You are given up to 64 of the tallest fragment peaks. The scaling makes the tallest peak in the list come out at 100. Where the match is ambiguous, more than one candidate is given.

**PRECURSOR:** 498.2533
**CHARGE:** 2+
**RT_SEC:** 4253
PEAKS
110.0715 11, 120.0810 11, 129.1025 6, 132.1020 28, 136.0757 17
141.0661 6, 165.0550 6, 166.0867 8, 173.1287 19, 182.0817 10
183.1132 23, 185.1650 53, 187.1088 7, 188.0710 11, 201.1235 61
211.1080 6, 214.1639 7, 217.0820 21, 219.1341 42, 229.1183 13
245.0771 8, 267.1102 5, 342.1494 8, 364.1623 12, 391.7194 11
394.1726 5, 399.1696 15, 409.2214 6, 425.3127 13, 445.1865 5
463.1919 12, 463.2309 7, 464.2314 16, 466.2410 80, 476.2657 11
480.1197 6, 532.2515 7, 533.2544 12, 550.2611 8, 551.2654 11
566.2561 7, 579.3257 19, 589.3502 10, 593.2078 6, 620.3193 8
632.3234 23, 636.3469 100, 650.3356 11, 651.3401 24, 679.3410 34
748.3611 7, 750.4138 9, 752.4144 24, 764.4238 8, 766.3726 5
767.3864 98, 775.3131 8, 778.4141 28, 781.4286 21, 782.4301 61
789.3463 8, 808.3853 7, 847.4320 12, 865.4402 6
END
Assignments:
y1 +F: 166.09
y3 +RS: 409.22
y4 +G: 466.24
y5 +I: 579.33
y6 +G: 636.35
y7 +M: 767.39
b2 +EV: 229.12
b2-H2O: 211.11
b3-H2O: 342.15
b4-H2O: 399.17
a2: 201.12
immonium F: 120.08
Best hit: EVMGIGRSF
Certainty: almost certain, 99%
PTMs: none; Formula: C43H70N12O13S; Theoretical neutral mass: 994.4906 Da; Backbone bonds with an ion: 6 of 8; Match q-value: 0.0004; Protein match: Multifunctional protein CAD (CAD, P27708); Residues: 764-772; Taxon: Homo sapiens; Observed mass: 994.492 Da; Residues whose order the peaks leave open: E1-V2, R7-S8

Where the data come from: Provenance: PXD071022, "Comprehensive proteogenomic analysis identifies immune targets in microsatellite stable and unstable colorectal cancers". Sample source (organism): Homo sapiens. Sample conditions: material: primary tumor tissue (large intestine); clinical group: colorectal adenocarcinoma; extract: HLA class I peptides (W6/32 immunoprecipitation). Take into account that no protease digestion was applied to these peptides. Mass spectrometer: Orbitrap Ascend.